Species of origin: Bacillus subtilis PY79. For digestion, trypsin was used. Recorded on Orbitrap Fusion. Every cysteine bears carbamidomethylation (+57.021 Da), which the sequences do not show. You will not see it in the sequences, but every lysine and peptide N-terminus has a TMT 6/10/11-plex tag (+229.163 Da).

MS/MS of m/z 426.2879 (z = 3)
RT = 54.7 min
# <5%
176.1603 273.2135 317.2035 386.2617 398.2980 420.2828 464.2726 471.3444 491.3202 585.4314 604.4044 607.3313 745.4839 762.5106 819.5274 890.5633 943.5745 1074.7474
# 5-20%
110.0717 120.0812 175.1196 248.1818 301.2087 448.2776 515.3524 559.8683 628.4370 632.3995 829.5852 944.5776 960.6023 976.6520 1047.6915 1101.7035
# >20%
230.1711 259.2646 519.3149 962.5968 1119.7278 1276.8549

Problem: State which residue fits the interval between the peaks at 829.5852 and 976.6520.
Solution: A difference of 147.0668 is observed; it matches phenylalanine (F), residue mass 147.0684.

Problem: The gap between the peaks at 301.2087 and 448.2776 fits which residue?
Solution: The spacing comes out at 147.0689. That corresponds to phenylalanine (F), residue mass 147.0684.

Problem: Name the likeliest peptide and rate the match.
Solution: AFAILKR (99%)

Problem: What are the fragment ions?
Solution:
y1: 175.12
y5: 829.59
y6: 976.65
b1: 301.21
b2: 448.28
b3: 519.31
b4: 632.40
b5: 745.48
y2-NH3: 515.35
y3-NH3: 628.44
a1: 273.21
a3: 491.32
a4: 604.40
precursor-H2O+++: 420.28
precursor: 1276.85
immonium F: 120.08
whole tag: 230.17